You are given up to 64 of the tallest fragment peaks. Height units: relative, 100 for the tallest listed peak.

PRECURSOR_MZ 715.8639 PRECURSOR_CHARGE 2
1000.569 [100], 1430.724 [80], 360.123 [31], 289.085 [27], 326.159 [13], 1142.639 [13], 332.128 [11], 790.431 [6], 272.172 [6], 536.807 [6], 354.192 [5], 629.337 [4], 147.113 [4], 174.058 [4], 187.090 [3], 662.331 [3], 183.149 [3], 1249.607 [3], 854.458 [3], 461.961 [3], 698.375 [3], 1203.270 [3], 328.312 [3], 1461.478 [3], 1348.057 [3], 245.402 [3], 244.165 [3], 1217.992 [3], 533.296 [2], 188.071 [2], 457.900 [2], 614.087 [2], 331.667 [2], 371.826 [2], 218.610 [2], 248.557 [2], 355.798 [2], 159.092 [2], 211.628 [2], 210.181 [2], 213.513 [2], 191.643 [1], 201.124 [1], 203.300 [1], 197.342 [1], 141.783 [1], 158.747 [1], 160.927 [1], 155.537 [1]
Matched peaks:
| m/z | ion |
|---|---|
| 147.113 | y1 |
| 533.296 | y5 |
| 662.331 | y6 |
| 331.667 | y6(2+) |
| 790.431 | y7 |
| 1000.569 | y9 |
| 1142.639 | y11 |
| 629.337 | y12(2+) |
| 174.058 | b1 |
| 289.085 | b2 |
| 360.123 | b3 |
| 332.128 | a3 |
| 1430.724 | precursor |
| 201.124 | internal SL |
ID: (ac)-MDAAPIKEEGSLK
Certainty: 0.99
Modified residues: acetylation on the N-terminus | Calculated monoisotopic mass: 1429.7123 Da | Precursor error: +0.7 ppm | Explained intensity: 75% | Bonds covered: 8 of 12 | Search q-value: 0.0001 | Measured neutral mass: 1429.713 Da

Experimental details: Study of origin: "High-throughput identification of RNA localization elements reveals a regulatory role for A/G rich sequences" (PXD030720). The sample is from Mus musculus. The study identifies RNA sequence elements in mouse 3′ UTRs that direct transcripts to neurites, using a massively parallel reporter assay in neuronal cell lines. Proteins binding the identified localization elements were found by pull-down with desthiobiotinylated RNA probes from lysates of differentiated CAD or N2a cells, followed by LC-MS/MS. Enzymatic digestion was performed using trypsin. Instrument: Q Exactive HF. Fragments with a clear isotope pattern were recalculated as singly charged ions.